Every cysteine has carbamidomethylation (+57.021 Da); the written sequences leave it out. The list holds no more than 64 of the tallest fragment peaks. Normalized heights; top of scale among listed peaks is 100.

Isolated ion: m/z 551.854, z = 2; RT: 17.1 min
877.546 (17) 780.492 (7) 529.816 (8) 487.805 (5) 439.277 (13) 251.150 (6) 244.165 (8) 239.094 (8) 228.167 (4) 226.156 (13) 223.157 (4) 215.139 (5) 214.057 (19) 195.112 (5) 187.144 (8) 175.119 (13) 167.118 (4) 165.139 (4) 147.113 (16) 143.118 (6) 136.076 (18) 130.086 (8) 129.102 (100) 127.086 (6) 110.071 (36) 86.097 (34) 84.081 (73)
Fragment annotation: y1 +K (147.11) | y2 +P (244.17) | y7 (780.49) | y8 +P (877.55) | y8²⁺ (439.28) | y9²⁺ +P (487.81) | b2 +KP (226.16) | y1-H2O (129.10) | y1-NH3 (130.09) | imm(K-NH3) (84.08) | imm(L/I) (86.10)
Ranking:
1) KPPPTLPKPK (99%)
PTMs: none
Formula: C53H91N13O12
Calculated mass: 1101.6910 Da
Explained intensity: 66%
Bonds covered: 5 of 9
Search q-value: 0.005
From protein: PDZ domain-containing protein (DPMN_000732, A0A9D4MK47)
Position in protein: 105-114
Organism: Dreissena polymorpha

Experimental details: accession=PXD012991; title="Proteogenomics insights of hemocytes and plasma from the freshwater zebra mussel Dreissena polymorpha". The sample was obtained from Dreissena polymorpha. The proteins underwent trypsin digestion. Mass spectrometer used: Q Exactive.